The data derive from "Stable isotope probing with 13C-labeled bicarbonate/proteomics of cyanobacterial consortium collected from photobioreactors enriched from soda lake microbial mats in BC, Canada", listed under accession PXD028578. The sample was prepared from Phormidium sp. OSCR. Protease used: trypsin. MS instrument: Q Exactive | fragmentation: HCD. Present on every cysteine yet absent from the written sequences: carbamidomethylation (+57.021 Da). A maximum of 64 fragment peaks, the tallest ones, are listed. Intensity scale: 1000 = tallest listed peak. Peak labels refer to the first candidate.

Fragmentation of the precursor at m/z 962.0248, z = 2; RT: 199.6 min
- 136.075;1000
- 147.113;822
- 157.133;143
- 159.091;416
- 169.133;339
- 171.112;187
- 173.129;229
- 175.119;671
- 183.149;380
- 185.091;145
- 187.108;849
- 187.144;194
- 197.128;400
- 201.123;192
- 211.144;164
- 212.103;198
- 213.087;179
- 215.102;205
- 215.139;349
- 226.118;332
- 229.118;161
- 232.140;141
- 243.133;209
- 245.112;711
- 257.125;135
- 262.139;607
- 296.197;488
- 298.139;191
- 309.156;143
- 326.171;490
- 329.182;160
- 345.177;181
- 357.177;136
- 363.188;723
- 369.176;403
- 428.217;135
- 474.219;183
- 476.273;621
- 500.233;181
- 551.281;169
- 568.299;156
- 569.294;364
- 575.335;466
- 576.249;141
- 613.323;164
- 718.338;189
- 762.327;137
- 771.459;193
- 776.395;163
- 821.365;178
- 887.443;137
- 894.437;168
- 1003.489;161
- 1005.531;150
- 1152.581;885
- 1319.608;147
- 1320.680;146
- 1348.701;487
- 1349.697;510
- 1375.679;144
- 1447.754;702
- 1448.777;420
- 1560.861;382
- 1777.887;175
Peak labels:
- 1152.58: b9
- 147.11: y1
- 363.19: y3
- 245.11: y2-NH3
- 1447.75: b12
- 476.27: y4
- 262.14: y2
- 1349.70: b11+i
- 296.20: int. PVV
- 1348.70: b11
- 575.34: y5
- 1560.86: b13
- 771.46: y7
- 345.18: y3-H2O
- 887.44: b7-NH3
Sequence: RLPNFFETFPVVLTDK [fairly confident, 90%]
Mods: none
Elemental formula: C92H139N21O24
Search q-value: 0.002